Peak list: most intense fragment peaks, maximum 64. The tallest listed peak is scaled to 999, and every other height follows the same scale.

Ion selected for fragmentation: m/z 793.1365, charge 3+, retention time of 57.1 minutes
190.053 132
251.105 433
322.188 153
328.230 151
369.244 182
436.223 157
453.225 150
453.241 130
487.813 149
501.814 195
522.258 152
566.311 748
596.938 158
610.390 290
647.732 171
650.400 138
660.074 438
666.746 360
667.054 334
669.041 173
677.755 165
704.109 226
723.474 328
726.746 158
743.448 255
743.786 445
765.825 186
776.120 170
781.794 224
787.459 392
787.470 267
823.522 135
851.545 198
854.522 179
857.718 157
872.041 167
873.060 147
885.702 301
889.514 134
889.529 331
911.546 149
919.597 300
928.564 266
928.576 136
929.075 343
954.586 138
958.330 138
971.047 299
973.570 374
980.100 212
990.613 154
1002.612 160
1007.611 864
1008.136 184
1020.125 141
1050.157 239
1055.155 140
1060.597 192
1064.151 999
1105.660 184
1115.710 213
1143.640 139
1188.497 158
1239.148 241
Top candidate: ALHMIPLILLTTSPKLITGLTM
Confidence: very high, 99%
Alternative assignments: none found
Mass error: -0.5 ppm
Explained intensity: 43%
Bond coverage: 12 of 21
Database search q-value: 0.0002
From protein: NADH-ubiquinone oxidoreductase chain 4 (Mtnd4, P03911)
Location: 438-459
Species: Mus musculus
Residues the ladder does not order: A1-H3, P6-I8, P14-L16, T18-G19, T21-M22
Assigned peaks: 251.105 y2, 522.258 y5, 973.570 y9, 1060.597 y10, 322.188 b3, 453.225 b4, 566.311 b5, 889.529 b8, 1002.612 b9, 501.814 b9^2, 1115.710 b10, 872.041 b16^2, 928.576 b17^2, 1007.611 b19^2, 1064.151 b20^2, 1143.640 y11-H2O, 954.586 y18-NH3^2, 650.400 b12-H2O^2, 1055.155 b20-H2O^2, 1105.660 b21-H2O^2, 787.459 prec-NH3^3, 610.390 int PKLITG

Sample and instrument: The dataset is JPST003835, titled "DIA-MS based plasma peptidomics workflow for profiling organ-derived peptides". The sample was sourced from Mus musculus. Recorded for this sample: material: liver; extract: endogenous peptide extract. Data were acquired on peptides that had not been treated with a protease. Measured on timsTOF HT.